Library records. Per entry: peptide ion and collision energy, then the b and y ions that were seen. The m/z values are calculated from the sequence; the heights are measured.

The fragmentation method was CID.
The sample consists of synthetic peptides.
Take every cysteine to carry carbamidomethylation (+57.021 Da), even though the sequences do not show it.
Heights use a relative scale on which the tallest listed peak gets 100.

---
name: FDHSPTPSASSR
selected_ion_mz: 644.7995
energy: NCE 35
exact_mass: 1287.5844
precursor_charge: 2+
mz: [262.151,263.103,343.151,349.183,353.180,400.162,420.220,435.193,445.222,487.194,507.252,513.752,571.265,584.246,604.305,685.294,705.353,782.347,802.405,869.379,889.437,940.416,1026.496,1027.448,1114.480,1141.523]
abundance: [2,1,4,1,10,13,2,1,3,37,8,52,7,5,19,8,5,1,100,1,35,1,2,4,2,1]
label: ["y2","b2","b6²⁺","y3","y7²⁺","b3","y4","b8²⁺","y9²⁺","b4","y5","y10²⁺","y11²⁺","b5","y6","b6","y7","b7","y8","b8","y9","b9","y10","b10","b11","y11"]

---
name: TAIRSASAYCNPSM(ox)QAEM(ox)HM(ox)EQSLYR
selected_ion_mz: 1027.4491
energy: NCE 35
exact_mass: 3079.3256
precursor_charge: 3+
mz: [300.677,338.182,344.193,379.711,398.203,442.277,451.266,461.243,529.309,538.298,541.258,598.280,600.346,613.768,666.357,678.290,687.378,690.322,713.808,758.416,763.840,777.837,795.400,827.869,863.388,921.479,927.909,942.435,943.398,1000.419,1001.427,1069.956,1079.494,1080.434,1081.510,1143.474,1195.552,1207.995,1226.529,1241.000,1272.025,1276.519,1292.605,1315.541,1320.035,1355.572,1372.083,1379.637,1398.086,1426.609,1453.614,1454.628,1490.146,1526.673,1554.667,1654.731,1701.703,1725.768,1788.735,1854.811,1885.788]
abundance: [1,2,1,1,2,7,3,3,3,11,3,5,2,3,12,4,6,7,7,12,4,6,19,7,11,19,10,23,14,100,2,11,17,12,13,6,34,7,2,2,10,2,3,6,3,10,11,6,1,11,10,2,3,9,5,3,1,3,2,8,1]
label: ["b6²⁺","y2","b7²⁺","b8²⁺","y6²⁺","b4","y3","b9²⁺","b5","y4","b10²⁺","b11²⁺","b6","y9²⁺","y5","y10²⁺","b7","b13²⁺","y11²⁺","b8","b14²⁺","y12²⁺","y6","b15²⁺","b16²⁺","b9","b17²⁺","y7","y15²⁺","y16²⁺","b18²⁺","b19²⁺","y8","y17²⁺","b10","b20²⁺","b11","b21²⁺","y9","y20²⁺","b22²⁺","y21²⁺","b12","b23²⁺","y22²⁺","y10","b24²⁺","b13","y23²⁺","y11","b25²⁺","y24²⁺","y25²⁺","b14","y12","b15","y13","b16","y14","b17","y15"]

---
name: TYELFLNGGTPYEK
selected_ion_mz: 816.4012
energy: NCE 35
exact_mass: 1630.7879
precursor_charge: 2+
mz: [265.118,276.155,376.185,394.161,439.219,507.245,536.271,563.282,619.824,637.319,654.313,684.346,694.341,751.362,765.877,767.397,865.405,881.440,938.462,978.489,995.483,1096.531,1125.557,1193.584,1238.642,1356.647,1367.684,1485.690]
abundance: [3,4,2,7,2,11,100,1,2,15,15,10,11,38,1,23,47,11,4,45,7,54,33,1,14,7,10,8]
label: ["b2","y2","y7²⁺","b3","y3","b4","y4","y10²⁺","y11²⁺","y5","b5","y12²⁺","y6","y7","y13²⁺","b6","y8","b7","b8","y9","b9","b10","y10","b11","y11","b12","y12","b13"]

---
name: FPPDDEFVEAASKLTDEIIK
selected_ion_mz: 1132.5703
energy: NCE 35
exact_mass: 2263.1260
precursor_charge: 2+
mz: [342.181,373.281,457.208,502.324,559.327,572.235,617.350,659.367,701.278,717.333,718.398,782.435,824.399,831.482,848.346,947.415,959.577,961.983,1002.975,1046.609,1059.036,1076.457,1117.646,1147.494,1188.683,1218.531,1305.563,1317.726,1416.794,1433.658,1546.742,1563.863,1647.790,1692.905,1762.817,1807.932,1891.860,1922.959]
abundance: [3,8,21,100,9,38,14,5,60,7,41,16,17,68,54,56,45,22,53,81,74,87,64,16,74,36,28,81,65,22,18,23,8,18,32,6,5,8]
label: ["b3","y3","b4","y4","y10²⁺","b5","y5","y12²⁺","b6","b13²⁺","y6","y14²⁺","b15²⁺","y7","b7","b8","y8","y17²⁺","b18²⁺","y9","y19²⁺","b9","y10","b10","y11","b11","b12","y12","y13","b13","b14","y14","b15","y15","b16","y16","b17","y17"]

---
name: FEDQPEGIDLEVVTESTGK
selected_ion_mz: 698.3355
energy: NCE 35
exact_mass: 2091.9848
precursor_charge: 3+
mz: [204.134,261.132,277.118,305.182,311.656,361.190,392.145,392.214,410.724,475.245,520.204,521.257,531.787,589.301,617.257,622.304,645.843,674.354,721.373,738.875,746.299,787.401,803.321,820.441,851.431,908.944,916.405,949.484,973.465,1031.432,1062.568,1144.516,1177.595,1273.558,1372.627,1471.695,1476.743,1572.743,1573.796]
abundance: [1,5,46,11,6,9,35,35,13,21,83,62,29,14,32,97,15,24,71,12,30,100,38,45,39,40,94,33,60,31,4,14,7,52,34,7,1,1,1]
label: ["y2","y5²⁺","b2","y3","y6²⁺","y7²⁺","b3","y4","y8²⁺","y9²⁺","b4","y5","y10²⁺","y11²⁺","b5","y6","y12²⁺","y13²⁺","y7","y14²⁺","b6","y15²⁺","b7","y8","y16²⁺","y17²⁺","b8","y9","y18²⁺","b9","y10","b10","y11","b11","b12","b13","y14","b14","y15"]

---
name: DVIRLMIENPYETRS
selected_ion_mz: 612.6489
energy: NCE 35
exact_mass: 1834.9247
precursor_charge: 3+
mz: [215.103,262.151,299.190,328.156,328.187,363.199,364.710,376.682,421.252,433.704,484.288,485.773,492.241,498.225,542.795,554.767,591.321,597.372,620.287,655.305,672.853,728.412,737.374,752.357,787.898,811.422,841.496,865.948,866.400,970.539,995.443,1084.582,1108.527,1181.635,1239.567]
abundance: [9,5,3,7,7,21,11,100,13,31,20,28,41,41,59,38,51,32,5,31,24,51,24,91,10,58,30,32,51,26,12,36,3,1,1]
label: ["b2","y2","b5²⁺","y5²⁺","b3","y3","b6²⁺","y6²⁺","b7²⁺","y7²⁺","b4","b8²⁺","y4","y8²⁺","b9²⁺","y9²⁺","b10²⁺","b5","y10²⁺","y5","b11²⁺","b6","b12²⁺","y6","b13²⁺","y13²⁺","b7","b14²⁺","y7","b8","y8","b9","y9","b10","y10"]

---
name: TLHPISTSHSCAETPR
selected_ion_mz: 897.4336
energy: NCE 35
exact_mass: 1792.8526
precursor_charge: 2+
mz: [272.172,352.198,373.219,449.251,479.214,502.262,562.335,573.254,573.299,611.288,616.770,649.367,673.312,711.328,721.838,733.330,750.414,790.368,810.378,820.362,837.446,846.910,957.421,974.505,1044.453,1061.537,1145.500,1221.568,1232.532,1292.605,1345.616,1421.648,1442.669,1522.695,1579.728,1619.748]
abundance: [1,17,5,1,1,1,5,3,3,1,1,3,1,1,36,4,3,46,3,10,3,2,8,3,11,4,12,2,17,1,9,7,100,4,1,1]
label: ["y2","b3","y3","b4","y8²⁺","y4","b5","y10²⁺","y5","b11²⁺","y11²⁺","b6","y12²⁺","b13²⁺","y13²⁺","y6","b7","y14²⁺","b15²⁺","y7","b8","y15²⁺","y8","b9","y9","b10","y10","b11","y11","b12","y12","b13","y13","b14","y14","b15"]

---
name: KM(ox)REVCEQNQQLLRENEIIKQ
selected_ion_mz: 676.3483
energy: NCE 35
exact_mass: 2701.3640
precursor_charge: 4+
mz: [220.788,251.173,274.132,275.171,276.138,281.144,317.146,330.679,343.861,388.255,419.250,432.239,437.237,440.533,475.215,483.219,501.340,515.288,520.913,539.244,558.608,561.281,571.830,585.323,596.266,610.642,628.338,628.372,630.382,653.656,692.401,714.704,724.324,734.685,744.425,756.431,772.379,780.867,810.074,813.452,820.380,837.409,852.772,858.764,873.468,877.481,915.459,942.003,949.423,979.980,1029.569,1037.002,1071.552,1077.482,1101.523,1142.653,1158.065,1191.525,1214.607,1255.737,1287.642,1319.583,1383.795,1447.642,1673.810]
abundance: [1,1,1,15,4,1,1,1,1,6,2,2,1,3,6,3,5,5,1,11,2,4,9,5,11,6,16,16,5,10,19,4,12,100,3,12,84,6,44,21,5,13,26,16,2,14,4,43,9,3,2,3,1,4,45,1,71,1,56,1,1,1,1,1,1]
label: ["b5³⁺","y4²⁺","b6³⁺","y2","b2","b4²⁺","b7³⁺","b5²⁺","y8³⁺","y3","y10³⁺","b3","y7²⁺","b10³⁺","b7²⁺","b11³⁺","y4","y8²⁺","b12³⁺","b8²⁺","b13³⁺","b4","y9²⁺","y14³⁺","b9²⁺","b14³⁺","y15³⁺","y10²⁺","y5","b15³⁺","y11²⁺","y17³⁺","b11²⁺","b17³⁺","y6","y12²⁺","b18³⁺","b12²⁺","b19³⁺","y13²⁺","b6","b13²⁺","b20³⁺","y20³⁺","y7","y14²⁺","b14²⁺","y15²⁺","b7","b15²⁺","y8","b16²⁺","y17²⁺","b8","b17²⁺","y9","b18²⁺","b9","b19²⁺","y10","y20²⁺","b10","y11","b11","b13"]

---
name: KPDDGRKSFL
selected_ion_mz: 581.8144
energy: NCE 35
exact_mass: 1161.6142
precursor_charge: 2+
mz: [226.155,257.119,279.170,335.169,341.182,354.214,366.202,399.217,411.727,442.733,456.209,469.241,494.297,513.230,516.267,517.767,650.398,669.331,707.420,797.426,822.447,884.458,937.474,1031.527,1034.526]
abundance: [17,1,5,1,14,2,1,6,12,2,21,12,6,1,41,100,1,4,41,4,39,4,42,3,52]
label: ["b2","b5²⁺","y2","b6²⁺","b3","y6²⁺","y3","b7²⁺","y7²⁺","b8²⁺","b4","y8²⁺","y4","b5","b9²⁺","y9²⁺","y5","b6","y6","b7","y7","b8","y8","b9","y9"]

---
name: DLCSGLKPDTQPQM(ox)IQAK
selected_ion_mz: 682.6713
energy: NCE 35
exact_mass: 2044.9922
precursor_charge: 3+
mz: [218.150,229.118,230.150,346.208,389.149,416.223,436.221,459.293,476.181,480.253,493.734,530.776,533.202,544.258,588.290,606.328,608.287,636.816,646.286,700.864,734.387,757.406,774.381,785.917,794.361,829.433,831.439,850.903,871.434,909.448,914.932,950.451,959.498,986.461,1060.546,1087.509,1175.573,1215.567,1272.625,1312.620,1587.714,1700.798]
abundance: [1,4,1,2,14,88,1,5,5,4,1,4,5,5,1,27,37,15,29,22,4,13,6,29,3,65,100,1,1,39,4,5,2,3,1,9,1,22,1,1,1,1]
label: ["y2","b2","y4²⁺","y3","b3","y7²⁺","b8²⁺","y4","b4","y8²⁺","b9²⁺","y9²⁺","b5","b10²⁺","y10²⁺","y5","b11²⁺","y11²⁺","b6","y12²⁺","y6","y13²⁺","b7","y14²⁺","b14²⁺","y15²⁺","y7","b15²⁺","b8","y16²⁺","b16²⁺","b17²⁺","y8","b9","y9","b10","y10","b11","y11","b12","b14","b15"]

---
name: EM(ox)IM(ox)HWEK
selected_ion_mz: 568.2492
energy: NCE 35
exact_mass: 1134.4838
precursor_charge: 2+
mz: [276.155,277.085,300.150,337.635,373.668,390.169,430.210,430.675,462.235,599.294,674.264,746.329,859.413,860.343,989.386,1006.448]
abundance: [24,21,2,1,6,8,19,19,93,100,24,66,68,50,51,1]
label: ["y2","b2","y4²⁺","b5²⁺","y5²⁺","b3","y6²⁺","b6²⁺","y3","y4","b5","y5","y6","b6","b7","y7"]

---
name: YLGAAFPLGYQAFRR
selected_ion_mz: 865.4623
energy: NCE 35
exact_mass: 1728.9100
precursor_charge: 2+
mz: [277.155,331.220,334.176,405.213,449.238,476.250,478.288,505.780,549.326,554.307,623.319,627.841,663.359,677.384,698.878,720.372,727.389,778.406,783.931,833.456,840.448,890.477,897.469,1010.553,1053.540,1107.606,1181.599,1252.636,1254.674,1325.711,1396.748,1399.704,1453.770,1555.806,1566.854]
abundance: [8,2,19,9,7,18,4,2,6,81,21,62,35,7,37,4,100,4,35,10,7,3,19,7,4,79,3,2,16,9,1,1,5,62,1]
label: ["b2","y2","b3","b4","y7²⁺","b5","y3","y8²⁺","y4","y9²⁺","b6","y10²⁺","y11²⁺","y5","y12²⁺","b7","y13²⁺","b14²⁺","y14²⁺","b8","y6","b9","y7","y8","b10","y9","b11","b12","y10","y11","y12","b13","y13","b14","y14"]

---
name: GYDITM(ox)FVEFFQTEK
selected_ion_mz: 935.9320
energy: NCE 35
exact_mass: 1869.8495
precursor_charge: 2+
mz: [336.119,377.203,449.203,505.262,514.258,550.251,652.330,697.286,711.834,768.376,799.398,825.890,844.355,907.421,928.441,943.423,1027.510,1072.466,1174.578,1219.534,1321.613,1366.602,1422.661,1494.661,1535.745,1595.709,1724.751]
abundance: [10,26,8,56,5,15,60,14,3,11,55,27,16,24,43,1,21,38,21,32,9,100,12,28,4,3,9]
label: ["b3","y3","b4","y4","y8²⁺","b5","y5","b6","y11²⁺","y12²⁺","y6","y13²⁺","b7","y14²⁺","y7","b8","y8","b9","y9","b10","y10","b11","y11","b12","y12","b13","b14"]